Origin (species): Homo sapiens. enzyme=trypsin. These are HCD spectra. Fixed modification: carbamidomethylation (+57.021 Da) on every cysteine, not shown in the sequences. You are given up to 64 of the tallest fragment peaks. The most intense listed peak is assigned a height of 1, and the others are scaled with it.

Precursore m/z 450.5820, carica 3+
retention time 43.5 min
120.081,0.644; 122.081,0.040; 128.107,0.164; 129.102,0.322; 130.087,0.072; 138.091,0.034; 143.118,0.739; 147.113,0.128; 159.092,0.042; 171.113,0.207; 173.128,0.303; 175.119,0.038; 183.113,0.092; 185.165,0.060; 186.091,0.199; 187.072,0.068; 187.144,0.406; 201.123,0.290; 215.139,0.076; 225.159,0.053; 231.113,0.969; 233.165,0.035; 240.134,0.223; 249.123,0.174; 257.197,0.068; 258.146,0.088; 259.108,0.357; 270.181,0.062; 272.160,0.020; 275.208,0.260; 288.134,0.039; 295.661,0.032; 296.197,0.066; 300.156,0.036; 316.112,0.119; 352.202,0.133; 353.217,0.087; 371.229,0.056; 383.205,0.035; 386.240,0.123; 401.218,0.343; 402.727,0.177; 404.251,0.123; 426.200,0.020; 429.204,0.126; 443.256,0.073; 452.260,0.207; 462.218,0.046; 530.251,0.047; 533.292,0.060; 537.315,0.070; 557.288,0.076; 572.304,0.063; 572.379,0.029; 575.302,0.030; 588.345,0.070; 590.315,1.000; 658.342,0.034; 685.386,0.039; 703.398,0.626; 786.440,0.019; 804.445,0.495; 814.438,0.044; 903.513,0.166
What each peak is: 147.113 y_1, 275.208 y_2, 404.251 y_3, 533.292 y_4, 590.315 y_5, 295.661 y_5^2, 703.398 y_6, 352.202 y_6^2, 804.445 y_7, 402.727 y_7^2, 903.513 y_8, 452.260 y_8^2, 537.315 y_10^2, 129.102 y_1-H2O, 130.087 y_1-NH3, 257.197 y_2-H2O, 386.240 y_3-H2O, 258.146 y_4-H2O^2, 572.304 y_5-H2O, 685.386 y_6-H2O, 786.440 y_7-H2O, 443.256 y_8-H2O^2, 259.108 b_2-H2O, 249.123 a_2, 143.118 int. GI-CO, 171.113 int. GI, 173.128 int. VT-CO, 183.113 int. VT-H2O, 187.072 int. GE, 187.144 int. TI-CO, 201.123 int. VT, 215.139 int. TI, 270.181 int. GIV, 272.160 int. TIG, 300.156 int. IGE, 316.112 int. GEE, 371.229 int. GIVT, 120.081 F immonium
Ranking:
1. Q[Deamidated]FGIVTIGEEKK: near certain
Formula: C61H100N14O20
Calculated mass: 1348.7238 Da
Explained intensity: 73%
Bonds covered: 9 of 11
Source protein: Neuronal membrane glycoprotein M6-a (GPM6A, P51674)
Taxon: Homo sapiens
Precursor neutral mass: 1348.724 Da
Residues whose order the peaks leave open: Q1-F2, G3-I4